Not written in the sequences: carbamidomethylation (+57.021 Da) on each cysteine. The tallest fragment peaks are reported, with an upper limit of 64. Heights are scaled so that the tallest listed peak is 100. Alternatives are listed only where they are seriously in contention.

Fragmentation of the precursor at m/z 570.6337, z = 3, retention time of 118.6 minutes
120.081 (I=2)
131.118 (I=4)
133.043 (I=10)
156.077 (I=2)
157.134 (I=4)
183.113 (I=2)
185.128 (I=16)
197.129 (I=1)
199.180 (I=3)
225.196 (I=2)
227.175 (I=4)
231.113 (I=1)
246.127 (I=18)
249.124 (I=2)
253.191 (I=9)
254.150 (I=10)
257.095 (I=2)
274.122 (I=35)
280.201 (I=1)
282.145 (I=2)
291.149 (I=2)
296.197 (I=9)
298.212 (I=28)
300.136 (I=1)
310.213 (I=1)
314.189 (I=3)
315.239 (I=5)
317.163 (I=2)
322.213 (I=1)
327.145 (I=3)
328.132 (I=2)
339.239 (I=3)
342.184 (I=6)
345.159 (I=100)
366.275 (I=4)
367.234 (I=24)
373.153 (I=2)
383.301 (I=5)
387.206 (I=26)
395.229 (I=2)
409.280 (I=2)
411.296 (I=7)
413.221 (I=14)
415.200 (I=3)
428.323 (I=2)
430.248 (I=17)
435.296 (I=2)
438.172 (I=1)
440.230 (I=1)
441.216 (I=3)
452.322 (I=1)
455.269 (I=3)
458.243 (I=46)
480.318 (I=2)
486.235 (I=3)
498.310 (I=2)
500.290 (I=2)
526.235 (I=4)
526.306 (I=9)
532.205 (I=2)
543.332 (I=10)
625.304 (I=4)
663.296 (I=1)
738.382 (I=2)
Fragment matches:
y1 +H	156.077
y3 +NG	327.145
y5 +AQ	526.235
y6 +V	625.304
y7 +I	738.382
b6	663.296
y4-17	438.172
b5-18	532.205
a2	249.124
imm. F	120.081
Potential peptides:
1) EFSADIPVLIVAQNGH	65%
Observed mass: 1708.879 Da

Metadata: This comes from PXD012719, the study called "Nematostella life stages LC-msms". Sample from Nematostella vectensis. The enzyme used for digestion was trypsin. Mass spectrometer: Q Exactive. Fragmentation method: HCD.